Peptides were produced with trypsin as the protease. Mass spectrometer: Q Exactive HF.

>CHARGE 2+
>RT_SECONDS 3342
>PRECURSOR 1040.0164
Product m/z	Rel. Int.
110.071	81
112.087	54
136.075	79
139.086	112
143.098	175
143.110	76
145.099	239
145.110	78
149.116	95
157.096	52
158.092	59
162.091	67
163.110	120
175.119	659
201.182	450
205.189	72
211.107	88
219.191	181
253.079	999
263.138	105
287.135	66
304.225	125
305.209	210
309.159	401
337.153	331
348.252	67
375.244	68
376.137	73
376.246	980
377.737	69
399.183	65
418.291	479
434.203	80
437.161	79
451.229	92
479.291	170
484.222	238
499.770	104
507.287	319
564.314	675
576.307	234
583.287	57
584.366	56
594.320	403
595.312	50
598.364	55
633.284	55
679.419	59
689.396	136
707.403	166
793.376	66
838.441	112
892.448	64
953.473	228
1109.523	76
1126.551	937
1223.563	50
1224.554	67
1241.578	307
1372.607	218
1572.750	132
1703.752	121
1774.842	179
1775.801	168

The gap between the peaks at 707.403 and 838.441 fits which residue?
They sit 131.038 apart, and that matches methionine (M) (residue mass 131.040).

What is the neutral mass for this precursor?
The neutral mass is 2078.018 Da, from (m/z − 1.00728) × 2.

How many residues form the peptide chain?
Length: 15 residues.

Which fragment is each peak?
  175.119 y1 +R
  451.229 y3 +FE
  564.314 y4 +I
  793.376 y6 +ND
  892.448 y7 +V
  1126.551 y9 +SF
  1241.578 y10 +N[Deamidated]
  1372.607 y11 +M
  1572.750 y13 +SI
  1703.752 y14 +M
  376.246 b1 +[iTRAQ8plex]-A
  507.287 b2 +M
  594.320 b3 +S
  707.403 b4 +I
  838.441 b5 +M
  953.473 b6 +N[Deamidated]
  158.092 y1-17
  287.135 y2-17
  434.203 y3-17
  1109.523 y9-17
  1223.563 y10-18
  1224.554 y10-17
  576.307 b3-18
  689.396 b4-18
  348.252 a1
  479.291 a2
  112.087 immonium R-17
  305.209 intact tag

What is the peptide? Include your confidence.
[iTRAQ8plex]-AMSIMN[Deamidated]SFVNDIFER (prob. 0.99)

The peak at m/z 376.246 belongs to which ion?
The peak at m/z 376.246 is the ion b1, which here means the first residue (A), charge 1+.

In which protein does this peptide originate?
Histone H2B (Fragments) (P83863), residues 49 to 63; the same sequence is also encoded elsewhere (other genes: 9).

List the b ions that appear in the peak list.
b1, b2, b3, b4, b5 and b6.